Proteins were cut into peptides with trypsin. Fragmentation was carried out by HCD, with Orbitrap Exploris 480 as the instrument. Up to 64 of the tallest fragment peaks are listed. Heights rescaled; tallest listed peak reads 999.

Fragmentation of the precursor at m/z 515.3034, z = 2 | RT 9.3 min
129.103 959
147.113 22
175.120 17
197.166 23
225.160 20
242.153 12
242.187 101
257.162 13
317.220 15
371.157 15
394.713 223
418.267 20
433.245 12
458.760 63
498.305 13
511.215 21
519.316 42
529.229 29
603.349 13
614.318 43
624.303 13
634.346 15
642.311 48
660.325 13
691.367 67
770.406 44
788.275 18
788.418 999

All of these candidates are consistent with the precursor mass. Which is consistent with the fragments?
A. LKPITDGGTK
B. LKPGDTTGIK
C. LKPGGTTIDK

Option B, LKPGDTTGIK. b and y ions matched in the spectrum: 6 for A, 11 for B and 7 for C.

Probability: 99%
Identified fragments:
147.113  y1 +K
317.220  y3 +GI
418.267  y4 +T
519.316  y5 +T
634.346  y6 +D
691.367  y7 +G
788.418  y8 +P
394.713  y8²⁺
458.760  y9²⁺ +K
242.187  b2 +LK
770.406  b8
129.103  y1-H2O
225.160  b2-NH3
433.245  b9-H2O²⁺
371.157  internal-PGDT
529.229  internal-PGDTTG